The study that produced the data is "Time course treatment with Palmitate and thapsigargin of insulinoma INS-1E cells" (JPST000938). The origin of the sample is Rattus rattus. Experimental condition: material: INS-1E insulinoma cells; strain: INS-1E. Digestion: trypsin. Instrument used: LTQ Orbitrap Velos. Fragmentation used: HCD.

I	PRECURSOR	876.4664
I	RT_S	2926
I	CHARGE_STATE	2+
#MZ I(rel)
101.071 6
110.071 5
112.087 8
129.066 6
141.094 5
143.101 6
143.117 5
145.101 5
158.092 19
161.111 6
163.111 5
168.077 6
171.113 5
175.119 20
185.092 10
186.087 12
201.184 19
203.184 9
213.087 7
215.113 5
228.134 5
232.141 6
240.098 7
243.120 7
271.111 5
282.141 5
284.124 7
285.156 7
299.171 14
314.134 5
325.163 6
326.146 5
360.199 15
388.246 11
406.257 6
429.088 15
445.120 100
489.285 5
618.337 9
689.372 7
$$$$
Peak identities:
175.119 y1
158.092 y1-17
360.199 y3
618.337 b3-64
112.087 imm R-17
689.372 b4-64
406.257 b1
101.071 imm Q
232.141 y2
215.113 y2-17
Assignment: (+304.21)-TM(+15.99)EAVQGLLEQGR (prob. 90%)
Molecular formula: C66[13C]7H126N21[15N]O25S
Theoretical neutral mass: 1750.9190 Da
Error: -0.5 ppm
Intensity explained: 24%
Bonds covered: 4 of 12
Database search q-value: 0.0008
Measured neutral mass: 1750.918 Da